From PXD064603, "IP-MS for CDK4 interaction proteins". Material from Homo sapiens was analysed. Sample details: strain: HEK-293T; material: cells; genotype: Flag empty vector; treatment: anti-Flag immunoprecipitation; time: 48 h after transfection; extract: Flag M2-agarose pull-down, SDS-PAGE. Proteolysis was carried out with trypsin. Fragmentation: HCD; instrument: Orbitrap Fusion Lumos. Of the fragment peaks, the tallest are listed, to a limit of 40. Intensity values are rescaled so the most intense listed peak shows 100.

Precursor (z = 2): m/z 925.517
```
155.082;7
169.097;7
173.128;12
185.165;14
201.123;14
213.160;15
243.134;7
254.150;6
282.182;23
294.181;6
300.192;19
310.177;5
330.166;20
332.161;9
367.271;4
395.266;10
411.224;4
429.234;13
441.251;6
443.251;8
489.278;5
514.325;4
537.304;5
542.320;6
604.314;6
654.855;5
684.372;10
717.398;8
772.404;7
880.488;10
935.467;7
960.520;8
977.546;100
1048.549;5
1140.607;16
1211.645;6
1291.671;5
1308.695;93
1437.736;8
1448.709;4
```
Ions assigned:
- 537.304: y4
- 684.372: y5
- 880.488: y7
- 977.546: y8
- 489.278: y8²⁺
- 1140.607: y9
- 1211.645: y10
- 1308.695: y11
- 654.855: y11²⁺
- 1437.736: y12
- 213.160: b2
- 300.192: b3
- 542.320: b5
- 960.520: y8-NH3
- 1291.671: y11-NH3
- 282.182: b3-H2O
- 395.266: b4-H2O
- 185.165: a2
- 514.325: a5
- 169.097: int. PA
- 173.128: int. SL-CO
- 201.123: int. SL
- 243.134: int. LE
- 294.181: int. PPV
- 330.166: int. SLE
- 332.161: int. PAY
- 411.224: int. LEPA
- 429.234: int. VSLE
- 441.251: int. PPVF
- 604.314: int. PPVFY
- 717.398: int. PPVFYL
Best match: IVSLEPAYPPVFYLNK, fairly confident
PTMs: none
Elemental formula: C91H136N18O23
Calculated mass: 1849.0026 Da
Explained intensity: 90%
Backbone bonds with an ion: 10 of 15
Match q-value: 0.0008
From protein: Desmoglein-2 (DSG2, Q14126)
Species: Homo sapiens
Observed mass: 1849.019 Da